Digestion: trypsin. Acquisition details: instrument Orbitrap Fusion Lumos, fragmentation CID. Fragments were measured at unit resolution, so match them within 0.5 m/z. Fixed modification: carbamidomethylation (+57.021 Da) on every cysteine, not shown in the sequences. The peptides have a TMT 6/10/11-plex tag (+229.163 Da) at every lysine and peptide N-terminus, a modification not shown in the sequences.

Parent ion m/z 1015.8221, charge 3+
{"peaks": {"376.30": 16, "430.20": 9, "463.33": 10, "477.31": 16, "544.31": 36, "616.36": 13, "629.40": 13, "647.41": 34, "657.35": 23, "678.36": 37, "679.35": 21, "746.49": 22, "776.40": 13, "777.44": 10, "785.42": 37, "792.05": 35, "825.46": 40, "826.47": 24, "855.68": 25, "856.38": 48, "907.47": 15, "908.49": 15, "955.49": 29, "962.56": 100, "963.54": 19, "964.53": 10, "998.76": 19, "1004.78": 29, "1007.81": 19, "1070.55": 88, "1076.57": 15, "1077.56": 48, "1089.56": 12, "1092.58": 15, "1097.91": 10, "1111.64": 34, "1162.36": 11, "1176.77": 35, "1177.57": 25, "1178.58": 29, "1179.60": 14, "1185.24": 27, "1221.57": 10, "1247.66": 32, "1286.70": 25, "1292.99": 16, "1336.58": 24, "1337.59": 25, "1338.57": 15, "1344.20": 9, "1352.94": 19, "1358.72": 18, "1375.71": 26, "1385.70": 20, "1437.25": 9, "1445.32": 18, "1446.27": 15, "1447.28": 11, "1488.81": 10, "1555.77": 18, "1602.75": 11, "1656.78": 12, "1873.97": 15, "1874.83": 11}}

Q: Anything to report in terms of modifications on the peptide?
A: No, none.

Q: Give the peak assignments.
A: 376.30 y1 +K; 463.33 y2 +S; 678.36 y4 +SQ; 825.46 y5 +F; 962.56 y6 +H; 1076.57 y7 +N; 1177.57 y8 +T; 855.68 y13++; 430.20 b2 +LS; 616.36 b4 +SV; 776.40 b5 +C; 907.47 b6 +M; 1092.58 b8 +GQ; 1221.57 b9 +E; 1336.58 b10 +D; 679.35 y4 isotope; 826.47 y5 isotope; 963.54 y6 isotope; 1337.59 b10 isotope

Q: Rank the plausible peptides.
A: LSSVCMGQEDNMTSVTNHFSQSK
Reliability: 0.99